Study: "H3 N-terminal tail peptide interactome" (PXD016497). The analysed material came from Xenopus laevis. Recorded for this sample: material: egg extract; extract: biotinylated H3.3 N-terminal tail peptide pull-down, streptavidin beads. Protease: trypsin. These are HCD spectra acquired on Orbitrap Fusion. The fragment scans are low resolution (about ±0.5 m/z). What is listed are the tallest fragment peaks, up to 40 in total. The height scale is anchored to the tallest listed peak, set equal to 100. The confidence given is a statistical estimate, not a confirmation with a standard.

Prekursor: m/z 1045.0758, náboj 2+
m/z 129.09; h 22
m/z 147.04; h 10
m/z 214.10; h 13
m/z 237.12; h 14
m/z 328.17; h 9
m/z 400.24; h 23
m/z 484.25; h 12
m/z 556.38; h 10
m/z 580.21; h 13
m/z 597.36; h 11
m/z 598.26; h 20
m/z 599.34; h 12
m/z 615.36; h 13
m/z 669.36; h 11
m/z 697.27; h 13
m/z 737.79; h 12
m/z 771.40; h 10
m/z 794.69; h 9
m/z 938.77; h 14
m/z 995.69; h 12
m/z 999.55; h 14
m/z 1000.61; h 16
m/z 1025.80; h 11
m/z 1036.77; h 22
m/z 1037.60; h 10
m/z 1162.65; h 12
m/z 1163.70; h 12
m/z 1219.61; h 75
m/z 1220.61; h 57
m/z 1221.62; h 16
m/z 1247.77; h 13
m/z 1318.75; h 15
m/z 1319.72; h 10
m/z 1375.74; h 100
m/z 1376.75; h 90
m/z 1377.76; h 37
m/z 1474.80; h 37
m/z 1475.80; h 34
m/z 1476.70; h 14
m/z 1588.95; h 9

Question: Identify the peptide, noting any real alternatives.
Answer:
* VNNSSLVGVGYTQTLRPGVK, very high

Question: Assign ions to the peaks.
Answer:
- 129.09: y1-H2O
- 147.04: y1
- 214.10: b2
- 328.17: b3
- 400.24: y4
- 484.25: b5-H2O
- 556.38: y5
- 597.36: b6-H2O
- 598.26: b6-NH3
- 615.36: b6
- 669.36: y6
- 697.27: b7-NH3
- 737.79: y14 2+
- 771.40: b8
- 794.69: y15 2+
- 938.77: y18 2+
- 995.69: y19 2+
- 999.55: y9
- 1162.65: y10
- 1219.61: y11
- 1220.61: y11 13C
- 1318.75: y12
- 1375.74: y13
- 1376.75: y13 13C
- 1474.80: y14
- 1475.80: y14 13C

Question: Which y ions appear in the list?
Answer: y1, y4, y5, y6, y9, y10, y11, y12, y13, y14, y15, y18 and y19.

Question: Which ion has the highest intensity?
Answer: Ion: y13. m/z: 1375.74. Corresponds to the last 13 residues (GVGYTQTLRPGVK), charge 1+.